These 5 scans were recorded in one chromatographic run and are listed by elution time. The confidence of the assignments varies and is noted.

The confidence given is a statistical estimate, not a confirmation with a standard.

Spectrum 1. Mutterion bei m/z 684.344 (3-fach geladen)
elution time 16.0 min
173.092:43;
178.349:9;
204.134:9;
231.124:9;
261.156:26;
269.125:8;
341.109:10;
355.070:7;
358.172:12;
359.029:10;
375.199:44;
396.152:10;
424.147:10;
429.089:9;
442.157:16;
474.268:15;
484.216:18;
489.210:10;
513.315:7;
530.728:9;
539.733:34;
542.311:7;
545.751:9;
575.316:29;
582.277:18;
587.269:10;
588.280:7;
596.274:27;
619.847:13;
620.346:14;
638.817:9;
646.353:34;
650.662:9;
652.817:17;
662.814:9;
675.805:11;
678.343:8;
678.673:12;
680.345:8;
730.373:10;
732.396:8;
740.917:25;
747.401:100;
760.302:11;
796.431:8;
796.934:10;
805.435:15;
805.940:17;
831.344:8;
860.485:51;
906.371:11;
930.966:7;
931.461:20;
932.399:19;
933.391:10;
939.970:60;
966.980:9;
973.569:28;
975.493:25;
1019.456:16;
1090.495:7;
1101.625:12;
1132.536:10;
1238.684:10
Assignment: TAD[-18.0106]GDEGGKHQLITATVNGGK
Chance of being right: 0.45
Other possibilities: TADGD[-18.0106]EGGKHQLITATVNGGK (0.45)
The peaks do not settle the modification site.
Precursor neutral mass: 2050.010 Da
Annotation (first sequence): 747.401 -> y8, 939.970 -> y19 2+, 860.485 -> y9, 375.199 -> y4, 173.092 -> b2, 539.733 -> b11 2+, 646.353 -> y7, 575.316 -> y6, 973.569 -> y10, 596.274 -> b12 2+, 261.156 -> y3, 975.493 -> y20 2+, 740.917 -> y15 2+, 931.461 -> y19-NH3 2+, 652.817 -> b13 2+, 805.940 -> y16 2+ isotope, 442.157 -> b5, 805.435 -> y16 2+, 474.268 -> y5, 620.346 -> y12 2+ isotope, 619.847 -> y12 2+, 1101.625 -> y11, 678.673 -> precursor-NH3 3+, 358.172 -> y4-NH3, 730.373 -> y8-NH3, 424.147 -> b5-H2O, 796.934 -> y16-H2O 2+ isotope, 587.269 -> b12-H2O 2+, 341.109 -> AD[-18.0106]GD internal, 1238.684 -> y12, 204.134 -> y2, 966.980 -> y20-NH3 2+, 650.662 -> y20 3+, 530.728 -> b11-H2O 2+, 678.343 -> precursor-H2O 3+, 796.431 -> y16-H2O 2+, 732.396 -> y15-NH3 2+, 930.966 -> y19-H2O 2+, 542.311 -> y11-H2O 2+

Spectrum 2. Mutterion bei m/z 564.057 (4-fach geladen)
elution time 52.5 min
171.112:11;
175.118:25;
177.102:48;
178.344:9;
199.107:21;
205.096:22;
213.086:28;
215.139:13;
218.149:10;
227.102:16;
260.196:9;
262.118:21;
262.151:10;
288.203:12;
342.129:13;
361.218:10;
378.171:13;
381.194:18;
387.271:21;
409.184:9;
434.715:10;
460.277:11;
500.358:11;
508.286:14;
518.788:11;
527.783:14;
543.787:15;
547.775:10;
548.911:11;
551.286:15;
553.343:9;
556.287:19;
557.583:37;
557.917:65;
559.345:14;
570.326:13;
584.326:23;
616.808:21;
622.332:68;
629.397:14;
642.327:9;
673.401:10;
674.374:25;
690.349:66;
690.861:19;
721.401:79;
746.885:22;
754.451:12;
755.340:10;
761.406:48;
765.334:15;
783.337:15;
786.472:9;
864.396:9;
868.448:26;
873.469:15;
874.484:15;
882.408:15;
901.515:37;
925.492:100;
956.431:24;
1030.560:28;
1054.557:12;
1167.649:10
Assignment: KKFE[+57.0215]TLSYLPDLSDVELAK
Chance of being right: 0.45
Other possibilities: KK[+57.0215]FETLSYLPDLSDVELAK (0.10); [+57.0215]-KKFETLSYLPDLSDVELAK (0.10); K[+57.0215]KFETLSYLPDLSDVELAK (0.05)
The peaks do not settle the modification site.
Precursor neutral mass: 2252.199 Da
Annotation (first sequence): 761.406 -> y7, 674.374 -> y6, 584.326 -> b9 2+, 874.484 -> y8, 543.787 -> y10 2+, 527.783 -> b8 2+, 559.345 -> y5, 1054.557 -> b8, 460.277 -> y4, 218.149 -> y2, 1167.649 -> b9

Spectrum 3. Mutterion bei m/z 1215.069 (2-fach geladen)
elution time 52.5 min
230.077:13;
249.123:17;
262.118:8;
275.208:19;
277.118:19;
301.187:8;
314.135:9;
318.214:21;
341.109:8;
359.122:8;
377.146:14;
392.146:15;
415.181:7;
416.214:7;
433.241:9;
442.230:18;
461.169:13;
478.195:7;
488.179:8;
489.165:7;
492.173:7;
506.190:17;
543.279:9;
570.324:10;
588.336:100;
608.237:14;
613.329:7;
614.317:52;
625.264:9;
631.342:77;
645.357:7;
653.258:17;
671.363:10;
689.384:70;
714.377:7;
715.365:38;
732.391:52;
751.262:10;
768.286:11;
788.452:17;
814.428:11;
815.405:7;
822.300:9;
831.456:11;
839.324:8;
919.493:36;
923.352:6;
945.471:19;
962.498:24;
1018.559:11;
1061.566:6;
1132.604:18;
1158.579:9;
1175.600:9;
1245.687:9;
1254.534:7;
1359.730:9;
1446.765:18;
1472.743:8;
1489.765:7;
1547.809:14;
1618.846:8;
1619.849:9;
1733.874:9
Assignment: FEDNFDATSNLNVMVTPTDK[+43.0058]K
Chance of being right: 0.90
Mods: carbamylation on K20
Calculated monoisotopic mass: 2428.1217 Da
Explained intensity: 59%
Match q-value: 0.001
Species: Arabidopsis thaliana
Precursor neutral mass: 2428.123 Da
Annotation: 631.342 -> y5, 732.391 -> y6, 614.317 -> y5-NH3, 715.365 -> y6-NH3, 962.498 -> y8, 318.214 -> y2, 277.118 -> b2, 945.471 -> y8-NH3, 506.190 -> b4, 249.123 -> a2, 653.258 -> b5, 392.146 -> b3, 377.146 -> DNF internal, 230.077 -> DN internal, 831.456 -> y7, 768.286 -> b6, 814.428 -> y7-NH3, 751.262 -> b6-NH3, 314.135 -> PTD internal, 1175.600 -> y10, 822.300 -> b7-NH3, 625.264 -> a5, 1158.579 -> y10-NH3, 433.241 -> y3, 301.187 -> y2-NH3, 359.122 -> EDN internal, 1472.743 -> y13-NH3, 488.179 -> b4-H2O, 839.324 -> b7, 341.109 -> EDN-H2O internal, 262.118 -> NF internal, 1254.534 -> b11, 489.165 -> b4-NH3, 613.329 -> y5-H2O, 492.173 -> DNFD internal, 416.214 -> y3-NH3, 478.195 -> a4, 714.377 -> y6-H2O, 415.181 -> TPTD internal, 1489.765 -> y13, 1061.566 -> y9, 923.352 -> b8-NH3

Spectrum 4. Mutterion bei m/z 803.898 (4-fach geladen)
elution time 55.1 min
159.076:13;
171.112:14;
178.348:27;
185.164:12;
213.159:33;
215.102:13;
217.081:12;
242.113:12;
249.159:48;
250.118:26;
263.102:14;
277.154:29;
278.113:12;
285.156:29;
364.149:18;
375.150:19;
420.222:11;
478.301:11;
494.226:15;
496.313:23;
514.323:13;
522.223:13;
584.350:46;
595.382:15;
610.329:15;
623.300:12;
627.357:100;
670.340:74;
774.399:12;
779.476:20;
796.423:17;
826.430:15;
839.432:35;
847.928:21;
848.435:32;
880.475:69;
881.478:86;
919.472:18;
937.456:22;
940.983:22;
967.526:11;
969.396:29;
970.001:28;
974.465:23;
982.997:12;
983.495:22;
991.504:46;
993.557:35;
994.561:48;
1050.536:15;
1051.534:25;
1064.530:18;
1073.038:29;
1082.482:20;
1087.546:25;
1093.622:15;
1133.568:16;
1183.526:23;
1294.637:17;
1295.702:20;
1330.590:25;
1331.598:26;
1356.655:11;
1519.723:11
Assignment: ASTDFVGLNYYTSVFSNHLEKPDPSK[+43.0058]PR
Chance of being right: 0.35
Precursor neutral mass: 3211.563 Da
Annotation: 627.357 -> y5, 991.504 -> y17 2+, 839.432 -> y7, 848.435 -> y14 2+ isotope, 285.156 -> GLN internal, 1073.038 -> y18 2+, 940.983 -> y16 2+, 983.495 -> y17-NH3 2+ isotope, 847.928 -> y14 2+, 375.150 -> b4, 1064.530 -> y18-NH3 2+, 364.149 -> TDF internal, 610.329 -> y5-NH3, 494.226 -> a5, 159.076 -> b2, 522.223 -> b5, 982.997 -> y17-NH3 2+, 242.113 -> b3-H2O, 774.399 -> y13 2+, 1519.723 -> b27 2+, 967.526 -> y8, 420.222 -> y7 2+

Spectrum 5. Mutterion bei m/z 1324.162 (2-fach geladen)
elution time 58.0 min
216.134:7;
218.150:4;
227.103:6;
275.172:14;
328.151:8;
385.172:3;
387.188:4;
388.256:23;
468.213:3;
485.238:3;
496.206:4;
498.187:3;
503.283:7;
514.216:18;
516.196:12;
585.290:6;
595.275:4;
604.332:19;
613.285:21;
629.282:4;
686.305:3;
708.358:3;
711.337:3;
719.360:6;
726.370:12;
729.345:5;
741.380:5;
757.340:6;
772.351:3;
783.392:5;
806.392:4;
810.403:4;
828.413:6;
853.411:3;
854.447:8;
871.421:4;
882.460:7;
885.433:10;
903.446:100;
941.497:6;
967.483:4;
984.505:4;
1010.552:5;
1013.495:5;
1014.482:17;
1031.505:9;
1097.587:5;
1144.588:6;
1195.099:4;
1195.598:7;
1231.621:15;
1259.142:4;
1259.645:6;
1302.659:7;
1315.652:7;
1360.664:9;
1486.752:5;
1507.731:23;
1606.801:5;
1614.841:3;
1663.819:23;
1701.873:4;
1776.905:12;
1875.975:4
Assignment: SK[+43.0058]PETGEVIGVFESLQPSDTDLGAK
Chance of being right: 0.80
Other possibilities: [+43.0058]-SKPETGEVIGVFESLQPSDTDLGAK (0.10)
The peaks do not settle the modification site.
Precursor neutral mass: 2646.309 Da
Annotation (first sequence): 903.446 -> y9, 1663.819 -> y16, 1507.731 -> y14, 388.256 -> y4, 613.285 -> PETGEV internal, 604.332 -> y6, 514.216 -> PETGE internal, 1014.482 -> y10-NH3, 1231.621 -> y12, 275.172 -> y3, 516.196 -> PSDTD internal, 1776.905 -> y17, 885.433 -> y9-H2O, 1360.664 -> y13, 1031.505 -> y10, 328.151 -> PET internal, 1195.598 -> y23 2+ isotope, 503.283 -> y5, 1315.652 -> precursor-NH3 2+, 1144.588 -> y11, 227.103 -> PE internal, 719.360 -> y7, 1013.495 -> y10-H2O, 1606.801 -> y15, 806.392 -> y8, 1195.099 -> y23 2+, 387.188 -> TGEV internal, 1875.975 -> y18, 629.282 -> PSDTDL internal, 871.421 -> b8, 967.483 -> b9-NH3, 984.505 -> b9, 218.150 -> y2, 468.213 -> b4-NH3, 772.351 -> b7, 853.411 -> b8-H2O, 385.172 -> PETG internal, 485.238 -> b4

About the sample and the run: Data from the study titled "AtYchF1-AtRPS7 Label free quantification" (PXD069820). The sample originates from Arabidopsis thaliana. Conditions of this sample: material: whole seedlings; time: 11 days old. The digesting enzyme was trypsin. Note that the data were acquired on Orbitrap Fusion Lumos with HCD fragmentation.